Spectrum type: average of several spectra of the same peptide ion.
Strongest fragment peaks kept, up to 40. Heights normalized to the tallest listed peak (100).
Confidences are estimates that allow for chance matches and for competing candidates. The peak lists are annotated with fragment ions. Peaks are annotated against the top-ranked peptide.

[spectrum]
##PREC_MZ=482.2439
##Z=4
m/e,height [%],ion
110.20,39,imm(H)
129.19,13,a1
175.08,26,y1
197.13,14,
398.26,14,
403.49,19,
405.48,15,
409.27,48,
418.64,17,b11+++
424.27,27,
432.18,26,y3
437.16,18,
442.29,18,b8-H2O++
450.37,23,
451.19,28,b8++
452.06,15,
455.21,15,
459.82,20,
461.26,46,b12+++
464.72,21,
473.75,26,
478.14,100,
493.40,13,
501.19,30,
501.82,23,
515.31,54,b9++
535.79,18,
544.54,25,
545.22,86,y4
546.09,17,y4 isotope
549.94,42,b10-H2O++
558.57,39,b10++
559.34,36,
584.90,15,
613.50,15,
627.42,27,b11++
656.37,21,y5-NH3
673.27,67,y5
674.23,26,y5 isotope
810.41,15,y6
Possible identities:
#1 RRPTESSSQSHQLQER 0.90
Mods: none | Chemical formula: C76H128N30O29 | Monoisotopic mass: 1924.9463 Da | Bond coverage: 7 of 15

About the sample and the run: Organism: Zea mays. How were the ions fragmented? By HCD. Fragment m/z values are accurate only to about 0.5.